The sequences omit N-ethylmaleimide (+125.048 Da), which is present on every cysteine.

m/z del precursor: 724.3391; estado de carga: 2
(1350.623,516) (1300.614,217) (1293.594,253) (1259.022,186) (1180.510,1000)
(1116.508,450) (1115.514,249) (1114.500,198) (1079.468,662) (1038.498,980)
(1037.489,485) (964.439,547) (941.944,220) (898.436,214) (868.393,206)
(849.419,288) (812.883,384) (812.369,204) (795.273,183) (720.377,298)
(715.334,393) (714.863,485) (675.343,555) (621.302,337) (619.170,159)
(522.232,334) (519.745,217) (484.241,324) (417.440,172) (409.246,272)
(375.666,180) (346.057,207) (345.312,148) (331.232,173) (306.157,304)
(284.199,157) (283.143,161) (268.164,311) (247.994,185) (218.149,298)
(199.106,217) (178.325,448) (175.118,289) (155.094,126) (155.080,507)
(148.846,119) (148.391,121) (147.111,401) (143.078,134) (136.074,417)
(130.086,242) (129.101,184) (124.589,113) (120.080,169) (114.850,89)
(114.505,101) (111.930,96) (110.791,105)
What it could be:
1) PGLTDDEVVSEMR (firm)
Mods: none
Elemental formula: C59H98N16O24S
Calculated monoisotopic mass: 1446.6661 Da
Backbone bonds with an ion: 11 of 12
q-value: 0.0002
Precursor neutral mass: 1446.664 Da
Stretches of unproven order: S10-E11
Fragment ions: 1180.51 = y10, 1079.47 = y9, 964.44 = y8, 1350.62 = y12, 155.08 = b2, 715.33 = prec-H2O++, 621.30 = y5, 522.23 = y4, 484.24 = b5, 268.16 = b3, 306.16 = y2, 720.38 = y6, 175.12 = y1, 849.42 = y7, 1293.59 = y11

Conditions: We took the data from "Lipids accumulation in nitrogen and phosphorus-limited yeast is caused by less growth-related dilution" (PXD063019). Species in the dataset: Yarrowia lipolytica and Rhodotorula toruloides. The digest was prepared with trypsin. Which fragmentation method? HCD.